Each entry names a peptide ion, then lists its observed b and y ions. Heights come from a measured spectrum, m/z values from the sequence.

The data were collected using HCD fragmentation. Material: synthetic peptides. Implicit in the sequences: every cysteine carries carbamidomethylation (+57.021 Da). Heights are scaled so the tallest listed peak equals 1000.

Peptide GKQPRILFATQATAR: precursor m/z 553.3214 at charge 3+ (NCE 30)
```
(672.8909, 1000) <y12++>
(736.9202, 760) <y13++>
(418.2408, 370) <y4>
(186.1237, 310) <b2>
(546.2994, 310) <y5>
(647.3471, 310) <y6>
(718.3842, 200) <y7>
(314.1823, 170) <b3>
(347.2037, 120) <y3>
(506.3085, 110) <b9++>
(865.4526, 110) <y8>
(175.1190, 100) <y1>
(1011.6098, 90) <b9>
(556.8324, 80) <b10++>
(793.5043, 80) <b7>
(324.1772, 70) <y6++>
(470.7900, 70) <b8++>
(940.5727, 60) <b8>
(397.2558, 50) <b7++>
(246.1561, 30) <y2>
(273.6534, 30) <y5++>
(284.1717, 30) <b5++>
(620.8617, 30) <b11++>
(340.7137, 20) <b6++>
(624.3646, 20) <y11++>
(656.3802, 20) <b12++>
(978.5367, 20) <y9>
(1112.6575, 20) <b10>
(1091.6207, 10) <y10>
```

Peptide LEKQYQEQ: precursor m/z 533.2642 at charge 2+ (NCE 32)
```
(147.0764, 1000) <y1>
(823.3945, 690) <y6>
(243.1339, 360) <b2>
(499.2875, 350) <b4>
(952.4371, 340) <y7>
(276.1190, 210) <y2>
(662.3508, 180) <b5>
(919.4520, 160) <b7>
(790.4094, 140) <b6>
(404.1776, 80) <y3>
```

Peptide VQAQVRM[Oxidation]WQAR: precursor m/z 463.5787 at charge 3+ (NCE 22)
```
(581.3009, 1000) <y9++>
(645.3302, 320) <y10++>
(228.1343, 150) <b2>
(545.7823, 70) <y8++>
(481.7531, 30) <y7++>
(432.2189, 20) <y6++>
(299.1714, 10) <b3>
```

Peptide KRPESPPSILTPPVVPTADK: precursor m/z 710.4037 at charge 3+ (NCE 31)
```
(462.2635, 1000) <y9++>
(923.5197, 970) <y9>
(531.2773, 500) <y5>
(826.4669, 350) <y8>
(496.7798, 280) <b9++>
(553.3218, 260) <b10++>
(992.5524, 220) <b9>
(603.8457, 200) <b11++>
(1024.5674, 200) <y10>
(413.7371, 180) <y8++>
(440.2378, 150) <b8++>
(630.3457, 140) <y6>
(1206.6841, 120) <b11>
(879.4683, 110) <b8>
(1105.6365, 110) <b10>
(729.4141, 60) <y7>
(147.1128, 50) <y1>
(348.1954, 50) <b6++>
(598.3307, 40) <b5>
(1137.6514, 40) <y11>
(262.1397, 30) <y2>
(285.2033, 30) <b2>
(333.1768, 30) <y3>
(396.7218, 30) <b7++>
(511.2987, 30) <b4>
(512.7873, 30) <y10++>
(652.3721, 30) <b12++>
(695.3835, 20) <b6>
(434.2245, 10) <y4>
(766.4401, 10) <y15++>
```

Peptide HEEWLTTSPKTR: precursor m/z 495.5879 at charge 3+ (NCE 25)
```
(501.3144, 1000) <y4>
(674.3488, 714) <y11++>
(689.3940, 524) <y6>
(588.3464, 476) <y5>
(695.3148, 476) <b5>
(582.2307, 428) <b4>
(609.8275, 428) <y10++>
(790.4418, 428) <y7>
(251.1608, 333) <y4++>
(267.1088, 286) <b2>
(395.7245, 238) <y7++>
(294.6768, 190) <y5++>
(345.2007, 190) <y6++>
(398.6848, 143) <b6++>
(545.3062, 143) <y9++>
(796.3624, 143) <b6>
(396.1514, 95) <b3>
(348.1610, 48) <b5++>
(404.2616, 48) <y3>
(452.2665, 48) <y8++>
(903.5258, 48) <y8>
```

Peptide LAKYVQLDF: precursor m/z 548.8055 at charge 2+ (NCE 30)
```
(166.0863, 1000) <y1>
(281.1132, 890) <y2>
(703.4138, 500) <b6>
(575.3552, 350) <b5>
(931.5247, 340) <b8>
(816.4978, 280) <b7>
(476.2867, 270) <b4>
(185.1284, 230) <b2>
(352.2105, 210) <b6++>
(912.4825, 200) <y7>
(313.2234, 150) <b3>
(983.5197, 130) <y8>
(394.1973, 100) <y3>
(466.2660, 100) <b8++>
(522.2559, 70) <y4>
(408.7525, 20) <b7++>
```

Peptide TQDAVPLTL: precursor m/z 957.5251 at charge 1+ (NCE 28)
```
(443.2864, 1000) <y4>
(416.1776, 370) <b4>
(515.2460, 170) <b5>
(233.1496, 120) <y2>
(345.1405, 110) <b3>
(230.1135, 90) <b2>
(542.3548, 50) <y5>
(725.3828, 30) <b7>
(826.4305, 30) <b8>
(346.2336, 20) <y3>
(612.2988, 20) <b6>
```